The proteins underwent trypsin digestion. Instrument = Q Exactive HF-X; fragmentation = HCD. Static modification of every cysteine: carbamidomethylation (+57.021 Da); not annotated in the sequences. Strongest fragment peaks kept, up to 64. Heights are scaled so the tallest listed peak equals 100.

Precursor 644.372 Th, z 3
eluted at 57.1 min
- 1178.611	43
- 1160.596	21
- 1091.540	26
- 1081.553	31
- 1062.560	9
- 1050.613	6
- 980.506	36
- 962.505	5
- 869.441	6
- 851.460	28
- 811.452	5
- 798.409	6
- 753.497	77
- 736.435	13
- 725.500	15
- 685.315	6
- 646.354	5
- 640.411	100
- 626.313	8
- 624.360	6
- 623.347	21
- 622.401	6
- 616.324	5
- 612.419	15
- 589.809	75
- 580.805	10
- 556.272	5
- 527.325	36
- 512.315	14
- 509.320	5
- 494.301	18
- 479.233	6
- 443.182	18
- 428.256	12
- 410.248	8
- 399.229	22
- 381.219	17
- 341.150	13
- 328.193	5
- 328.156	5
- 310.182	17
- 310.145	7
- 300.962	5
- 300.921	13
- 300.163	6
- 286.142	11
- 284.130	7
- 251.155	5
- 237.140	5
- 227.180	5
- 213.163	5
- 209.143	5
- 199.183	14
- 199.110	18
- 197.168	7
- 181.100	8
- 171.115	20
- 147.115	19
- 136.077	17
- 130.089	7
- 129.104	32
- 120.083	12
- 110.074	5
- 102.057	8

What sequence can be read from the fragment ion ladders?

Since the precursor at m/z 644.372 has charge 3+, its neutral mass is 1930.094 Da.

y ions read from the C-terminal end; the starting point is water plus a proton (19.018):
y1 147.115: +128.097 = K
y2 310.182: +163.067 = Y
y3 381.219: +71.037 = A
y4 494.301: +113.082 = L/I
y5 623.347: +129.046 = E
y6 736.435: +113.088 = L/I
y7 851.460: +115.025 = D
y8 980.506: +129.046 = E
y9 1081.553: +101.047 = T
y10 1178.611: +97.058 = P
Difference between MH+ and the last y ion: 752.49 = a gap, left open

The b-ion series, read from the N-terminus, with a start of 1.007 (one proton):
b 428.256: +427.249 = a gap, left open
b 527.325: +99.069 = V
b 640.411: +113.086 = L/I
b 753.497: +113.086 = L/I

From these steps alone: [427.249 Da]VLLPTEDLELAYK. Mass does not tell L from I, so L stands for either.

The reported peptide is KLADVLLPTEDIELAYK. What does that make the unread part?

The gap of 427.249 is KLAD, calculated 427.243.
The whole peptide comes to 1930.066 Da, against 1930.094 measured.

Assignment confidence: firm, 99%
Annotation: 640.411 is b6 | 753.497 is b7 | 589.809 is y10++ | 1178.611 is y10 | 980.506 is y8 | 527.325 is b5 | 129.104 is y1-H2O | 1081.553 is y9 | 851.460 is y7 | 399.229 is int LADV | 623.347 is y5 | 1160.596 is y10-H2O | 171.115 is int PT-CO | 147.115 is y1 | 443.182 is int PTED | 494.301 is y4 | 199.110 is int PT | 381.219 is y3 | 310.182 is y2 | 136.077 is imm Y | 725.500 is a7 | 612.419 is a6 | 199.183 is int LL-CO | 736.435 is y6 | 428.256 is b4 | 286.142 is int ADV | 580.805 is y10-H2O++ | 102.057 is imm E | 181.100 is int PT-H2O | 410.248 is b4-H2O | 130.089 is y1-NH3 | 310.145 is int PTE-H2O | 685.315 is int PTEDIE | 622.401 is b6-H2O | 328.193 is int DVL | 328.156 is int PTE | 227.180 is int LL | 962.505 is y8-H2O | 556.272 is int PTEDI | 213.163 is int VL | 646.354 is y11++ | 509.320 is b5-H2O